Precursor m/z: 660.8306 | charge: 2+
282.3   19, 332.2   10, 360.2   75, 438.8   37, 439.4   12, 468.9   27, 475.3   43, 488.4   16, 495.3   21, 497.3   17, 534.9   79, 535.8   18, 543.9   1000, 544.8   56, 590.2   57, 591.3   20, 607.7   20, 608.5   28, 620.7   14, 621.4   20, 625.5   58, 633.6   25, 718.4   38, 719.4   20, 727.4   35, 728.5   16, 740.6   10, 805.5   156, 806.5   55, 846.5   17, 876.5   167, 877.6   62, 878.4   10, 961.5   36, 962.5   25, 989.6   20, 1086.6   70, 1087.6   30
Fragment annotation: 332.2: b3+, 360.2: y3+, 438.8: y8++, 475.3: y4+, 495.3: y9++, 534.9: y10-H2O++, 543.9: y10++, 590.2: y5+, 591.3: y5+ M+1, 625.5: y11++, 718.4: y6+, 719.4: y6+ M+1, 805.5: y7+, 806.5: y7+ M+1, 846.5: b8+, 876.5: y8+, 877.6: y8+ M+1, 961.5: b9+, 962.5: b9+ M+1, 1086.6: y10+, 1087.6: y10+ M+1
Ranked matches: {"AYPLASKDDQGR": "secure, 99%"}
Calculated monoisotopic mass: 1319.6470 Da
Mass error: -0.3 ppm
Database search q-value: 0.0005
Residues the ladder does not order: Q10-R12

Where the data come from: Proteins were subjected to digestion with trypsin. The mass spectrometer used for acquisition was LTQ Orbitrap Velos. Low-resolution MS/MS; allow 0.5 m/z on fragment masses.